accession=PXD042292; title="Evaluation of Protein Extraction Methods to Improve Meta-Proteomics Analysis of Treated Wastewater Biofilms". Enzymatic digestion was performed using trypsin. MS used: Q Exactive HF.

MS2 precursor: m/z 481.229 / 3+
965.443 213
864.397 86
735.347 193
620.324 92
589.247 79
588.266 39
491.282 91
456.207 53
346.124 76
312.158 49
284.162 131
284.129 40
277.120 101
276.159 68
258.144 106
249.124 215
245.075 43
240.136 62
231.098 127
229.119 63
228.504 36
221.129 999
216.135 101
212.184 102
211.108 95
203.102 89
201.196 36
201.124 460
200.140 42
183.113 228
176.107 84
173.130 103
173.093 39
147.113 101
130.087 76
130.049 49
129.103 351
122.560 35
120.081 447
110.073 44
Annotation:
m/z 120.08: Imm-F
m/z 129.10: y1-H2O
m/z 130.09: y1-NH3
m/z 147.11: y1
m/z 173.13: VT-CO internal
m/z 183.11: VT-H2O internal
m/z 201.12: VT internal
m/z 203.10: TE-CO internal
m/z 211.11: EV-H2O internal
m/z 216.14: SK internal
m/z 221.13: a2
m/z 229.12: EV internal
m/z 231.10: TE internal
m/z 245.08: ED internal
m/z 249.12: b2
m/z 258.14: y2-H2O
m/z 276.16: y2
m/z 277.12: FE internal
m/z 346.12: TED internal
m/z 491.28: y4
m/z 620.32: y5
m/z 735.35: y6
m/z 864.40: y7
m/z 965.44: y8
Call: TFEVTEDESKEK - near certain, 99%
Calculated mass: 1440.6620 Da; Backbone bonds with an ion: 8 of 11; Neutral mass: 1440.665 Da; Order not shown by the fragments: T1-F2, E3-V4, S9-K10